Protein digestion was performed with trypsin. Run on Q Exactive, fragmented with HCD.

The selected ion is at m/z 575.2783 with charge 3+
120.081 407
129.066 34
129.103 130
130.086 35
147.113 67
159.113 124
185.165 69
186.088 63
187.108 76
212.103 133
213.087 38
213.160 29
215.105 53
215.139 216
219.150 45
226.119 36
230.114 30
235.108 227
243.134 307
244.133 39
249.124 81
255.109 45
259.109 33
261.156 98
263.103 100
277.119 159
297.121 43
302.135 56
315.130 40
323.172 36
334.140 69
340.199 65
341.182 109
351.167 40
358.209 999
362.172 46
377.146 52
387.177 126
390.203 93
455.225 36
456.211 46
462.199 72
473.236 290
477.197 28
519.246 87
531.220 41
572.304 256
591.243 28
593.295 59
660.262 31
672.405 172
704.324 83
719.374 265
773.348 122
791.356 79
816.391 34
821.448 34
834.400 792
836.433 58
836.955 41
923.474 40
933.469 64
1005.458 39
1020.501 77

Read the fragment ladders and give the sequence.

Precursor m/z = 575.2783, charge = 3+, neutral mass = 1722.813 Da.

Beginning at water plus a proton (19.018), read the y ions from the C-terminus:
y1 147.113: +128.095 = K
y2 261.156: +114.043 = N
y3 358.209: +97.053 = P
y4 473.236: +115.027 = D
y5 572.304: +99.068 = V
y6 719.374: +147.070 = F
y7 834.400: +115.026 = D
y8 933.469: +99.069 = V
y9 1020.501: +87.032 = S
Mass difference, last y ion to MH+: 703.32 = unidentified residues

Stepping through the b ions from the N-terminus, beginning from a proton (1.007):
b2 243.134: +242.127 = a gap that could be E + L/I, or K + N
b3 390.203: +147.069 = F
b4 519.246: +129.043 = E
b6 704.324: +185.078 = a gap that could be A + N, or G + Q
b7 791.356: +87.032 = S
b9 1005.458: +214.102 = a gap that could be D + V

Putting the steps together: [242.127 Da]FE[185.078 Da]SVDFVDPNK. This is not a full sequence.

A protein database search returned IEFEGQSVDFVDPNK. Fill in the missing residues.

Gap 242.127 -> IE (242.127)
Gap 185.078 -> GQ (185.080)
Its calculated mass is 1722.810 Da, and the precursor gives 1722.813.

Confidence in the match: almost certain, 99%
Matched peaks: imm. F 120.081; y(1)-H2O 129.103; y(1)-NH3 130.086; y(1) 147.113; internal SV-CO 159.113; internal GQ 186.088; internal SV 187.108; internal PN 212.103; internal DP 213.087; internal VD 215.105; a(2) 215.139; internal DF-CO 235.108; b(2) 243.134; y(2)-NH3 244.133; internal EF-CO 249.124; internal EF-H2O 259.109; y(2) 261.156; internal DF 263.103; internal EF 277.119; internal EGQ-H2O 297.121; internal SVD 302.135; internal EGQ 315.130; internal FEG 334.140; y(3)-H2O 340.199; y(3)-NH3 341.182; y(3) 358.209; internal VDF 362.172; b(3) 390.203; y(4)-H2O 455.225; y(4)-NH3 456.211; internal FEGQ 462.199; y(4) 473.236; internal DFVD 477.197; b(4) 519.246; y(5) 572.304; b(6) 704.324; y(6) 719.374; b(7)-H2O 773.348; b(7) 791.356; y(7)-H2O 816.391; y(7) 834.400; y(8) 933.469; b(9) 1005.458; y(9) 1020.501